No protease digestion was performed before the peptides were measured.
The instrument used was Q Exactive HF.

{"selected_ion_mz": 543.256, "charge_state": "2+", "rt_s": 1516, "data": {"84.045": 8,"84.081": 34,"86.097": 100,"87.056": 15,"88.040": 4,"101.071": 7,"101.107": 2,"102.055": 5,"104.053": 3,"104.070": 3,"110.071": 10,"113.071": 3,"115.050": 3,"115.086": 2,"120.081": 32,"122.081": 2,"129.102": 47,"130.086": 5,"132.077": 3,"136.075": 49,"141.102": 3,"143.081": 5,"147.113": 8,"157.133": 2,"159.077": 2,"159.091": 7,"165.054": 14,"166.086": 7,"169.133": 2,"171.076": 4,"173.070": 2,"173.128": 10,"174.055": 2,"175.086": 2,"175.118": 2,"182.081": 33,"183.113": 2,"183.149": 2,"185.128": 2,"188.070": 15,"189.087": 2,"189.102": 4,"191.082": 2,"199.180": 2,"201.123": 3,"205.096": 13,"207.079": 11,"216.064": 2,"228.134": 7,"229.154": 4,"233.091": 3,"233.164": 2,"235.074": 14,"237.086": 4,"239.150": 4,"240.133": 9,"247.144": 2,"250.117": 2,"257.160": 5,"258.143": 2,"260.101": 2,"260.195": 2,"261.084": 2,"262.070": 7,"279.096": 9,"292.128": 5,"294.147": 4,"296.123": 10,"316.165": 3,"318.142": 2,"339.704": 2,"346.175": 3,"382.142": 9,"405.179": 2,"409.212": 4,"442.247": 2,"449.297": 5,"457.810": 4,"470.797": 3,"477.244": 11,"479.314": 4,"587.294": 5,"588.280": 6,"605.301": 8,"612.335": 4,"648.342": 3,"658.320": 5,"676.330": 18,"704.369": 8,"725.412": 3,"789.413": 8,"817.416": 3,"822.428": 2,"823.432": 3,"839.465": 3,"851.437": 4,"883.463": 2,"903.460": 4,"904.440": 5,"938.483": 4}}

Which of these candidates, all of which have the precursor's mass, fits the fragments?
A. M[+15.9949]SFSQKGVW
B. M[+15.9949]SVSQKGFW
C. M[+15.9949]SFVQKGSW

M[+15.9949]SFVQKGSW, choice C. Count the b and y ions that match: 6 for A, 4 for B and 8 for C.

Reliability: very high
Explained peaks: Q-NH3 immonium (84.045), K-NH3 immonium (84.081), Q immonium (101.071), K immonium (101.107), M immonium (104.053), F immonium (120.081), W immonium (159.091), b2-CH4SO (171.076), y1 (205.096), a2 (207.079), b2 (235.074), y2 (292.128), y5-H2O^2 (294.147), b3-CH4SO (318.142), b3 (382.142), y4 (477.244), y5-H2O (587.294), y5-NH3 (588.280), y5 (605.301), y6 (704.369), b8-CH4SO (817.416), y7 (851.437)